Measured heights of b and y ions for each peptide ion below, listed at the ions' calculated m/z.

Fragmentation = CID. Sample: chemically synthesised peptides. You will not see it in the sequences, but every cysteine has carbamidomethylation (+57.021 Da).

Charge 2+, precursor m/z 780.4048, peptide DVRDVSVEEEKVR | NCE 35
274.187 1 y(2)+
371.204 1 b(3)+
386.203 1 b(7)++
395.209 1 y(6)++
402.282 2 y(3)+
444.743 1 y(7)++
486.231 2 b(4)+
488.259 1 y(8)++
515.246 1 b(9)++
531.325 3 y(4)+
537.793 1 y(9)++
585.299 1 b(5)+
595.307 1 y(10)++
643.815 1 b(11)++
660.367 3 y(5)+
672.331 1 b(6)+
673.357 3 y(11)++
693.349 1 b(12)++
722.891 100 y(12)++
771.400 3 b(7)+
789.410 1 y(6)+
888.479 1 y(7)+
900.442 3 b(8)+
975.511 3 y(8)+
1029.485 2 b(9)+
1074.579 4 y(9)+
1158.527 2 b(10)+
1189.606 3 y(10)+
1286.622 1 b(11)+
1345.707 1 y(11)+
1385.691 1 b(12)+

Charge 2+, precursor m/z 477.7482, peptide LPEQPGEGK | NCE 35
147.113 3 y(1)+
204.134 6 y(2)+
211.144 2 b(2)+
244.129 3 y(5)++
308.158 2 y(6)++
333.177 2 y(3)+
340.187 2 b(3)+
372.680 1 y(7)++
390.198 4 y(4)+
421.206 82 y(8)++
468.245 100 b(4)+
487.251 10 y(5)+
565.298 2 b(5)+
615.310 4 y(6)+
622.320 3 b(6)+
744.352 11 y(7)+
751.362 8 b(7)+
808.384 3 b(8)+
841.405 6 y(8)+

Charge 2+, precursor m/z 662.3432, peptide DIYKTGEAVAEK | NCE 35
229.118 5 b(2)+
276.155 4 y(2)+
347.193 15 y(3)+
352.185 1 y(7)++
392.182 6 b(3)+
404.198 1 b(7)++
439.716 1 b(8)++
446.261 5 y(4)+
466.756 14 y(9)++
517.298 14 y(5)+
520.277 4 b(4)+
524.769 2 b(10)++
548.288 43 y(10)++
589.290 3 b(11)++
604.830 40 y(11)++
621.324 14 b(5)+
646.341 7 y(6)+
678.346 1 b(6)+
703.362 41 y(7)+
804.410 100 y(8)+
807.388 5 b(7)+
878.425 4 b(8)+
932.505 29 y(9)+
977.494 7 b(9)+
1048.531 4 b(10)+
1095.568 15 y(10)+
1177.573 9 b(11)+

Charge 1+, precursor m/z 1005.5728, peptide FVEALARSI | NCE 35
375.235 3 y(3)+
376.187 5 b(3)+
446.272 4 y(4)+
447.224 15 b(4)+
559.356 5 y(5)+
560.308 11 b(5)+
630.393 100 y(6)+
631.345 14 b(6)+
759.436 16 y(7)+
787.446 66 b(7)+
858.504 3 y(8)+
874.478 31 b(8)+

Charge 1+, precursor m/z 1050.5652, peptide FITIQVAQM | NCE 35
349.154 1 y(3)+
362.207 3 b(3)+
448.222 3 y(4)+
475.292 4 b(4)+
576.281 22 y(5)+
603.350 22 b(5)+
689.365 11 y(6)+
702.419 54 b(6)+
773.456 66 b(7)+
790.413 16 y(7)+
901.514 100 b(8)+
903.497 5 y(8)+

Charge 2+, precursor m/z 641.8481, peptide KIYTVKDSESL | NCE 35
219.134 8 y(2)+
242.186 8 b(2)+
303.186 1 b(5)++
339.669 1 y(6)++
348.177 1 y(3)+
367.234 1 b(6)++
389.203 1 y(7)++
405.250 7 b(3)+
435.209 2 y(4)+
468.263 1 b(8)++
506.297 6 b(4)+
521.259 1 y(9)++
532.785 13 b(9)++
550.235 3 y(5)+
576.301 19 b(10)++
605.366 34 b(5)+
678.330 31 y(6)+
733.461 11 b(6)+
777.399 17 y(7)+
848.488 13 b(7)+
878.447 33 y(8)+
935.520 5 b(8)+
1041.510 100 y(9)+
1064.562 15 b(9)+
1151.594 1 b(10)+
1154.594 46 y(10)+

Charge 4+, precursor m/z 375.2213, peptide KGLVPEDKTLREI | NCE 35
132.102 1 y(1)+
150.108 1 b(3)++
186.124 14 b(2)+
199.642 3 b(4)++
209.126 1 y(3)++
248.168 2 b(5)++
261.145 1 y(2)+
292.171 1 y(7)+++
299.208 17 b(3)+
312.689 1 b(6)++
316.192 2 y(5)++
335.185 1 y(8)+++
367.536 100 y(9)+++
370.203 1 b(7)++
380.240 2 y(6)++
398.276 44 b(4)+
400.559 2 y(10)+++
413.247 1 b(11)+++
417.246 1 y(3)+
434.250 1 b(8)++
437.753 13 y(7)++
438.254 13 y(11)+++
456.261 2 b(12)+++
457.261 1 y(12)+++
495.329 1 b(5)+
502.275 17 y(8)++
530.330 1 y(4)+
541.316 1 b(10)++
550.801 54 y(9)++
600.335 1 y(10)++
619.367 1 b(11)++
624.372 1 b(6)+
631.377 1 y(5)+
685.388 1 y(12)++
739.398 1 b(7)+
759.472 1 y(6)+
867.493 1 b(8)+
874.499 1 y(7)+
1081.625 1 b(10)+